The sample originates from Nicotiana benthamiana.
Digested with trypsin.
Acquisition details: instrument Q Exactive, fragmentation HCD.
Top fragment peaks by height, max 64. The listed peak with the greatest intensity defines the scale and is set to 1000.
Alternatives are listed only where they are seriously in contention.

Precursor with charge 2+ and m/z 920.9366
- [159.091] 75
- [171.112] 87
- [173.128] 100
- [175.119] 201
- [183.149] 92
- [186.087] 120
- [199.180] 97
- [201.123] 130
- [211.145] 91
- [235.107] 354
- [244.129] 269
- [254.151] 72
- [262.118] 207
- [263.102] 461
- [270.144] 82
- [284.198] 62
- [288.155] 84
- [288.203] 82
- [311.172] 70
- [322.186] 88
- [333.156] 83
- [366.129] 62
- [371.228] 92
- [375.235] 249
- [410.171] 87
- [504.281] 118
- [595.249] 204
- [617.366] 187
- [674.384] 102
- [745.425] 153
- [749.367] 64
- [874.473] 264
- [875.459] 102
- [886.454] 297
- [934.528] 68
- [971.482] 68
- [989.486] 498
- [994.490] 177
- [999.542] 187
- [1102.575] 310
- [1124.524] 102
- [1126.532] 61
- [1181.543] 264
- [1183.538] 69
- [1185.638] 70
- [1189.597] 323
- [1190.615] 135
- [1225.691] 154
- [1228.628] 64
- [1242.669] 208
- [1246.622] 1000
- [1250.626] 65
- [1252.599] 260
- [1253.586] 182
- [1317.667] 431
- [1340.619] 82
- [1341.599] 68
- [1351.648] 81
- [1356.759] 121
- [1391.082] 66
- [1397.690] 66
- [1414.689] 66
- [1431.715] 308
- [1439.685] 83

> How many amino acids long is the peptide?
Residue count: 16.

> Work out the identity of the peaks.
[(175.119, "y1"), (288.203, "y2"), (375.235, "y3"), (504.281, "y4"), (617.366, "y5"), (745.425, "y6"), (874.473, "y7"), (989.486, "y8"), (1102.575, "y9"), (1189.597, "y10"), (1246.622, "y11"), (1317.667, "y12"), (1431.715, "y13"), (263.102, "b2"), (410.171, "b3"), (595.249, "b5"), (971.482, "y8-H2O"), (1228.628, "y11-H2O"), (1414.689, "y13-NH3"), (235.107, "a2"), (173.128, "int SL-CO"), (186.087, "int NA"), (201.123, "int SL"), (262.118, "int FN"), (333.156, "int FNA")]

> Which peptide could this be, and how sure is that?
1. DFFNAGSLDEQLESIR, probability 0.99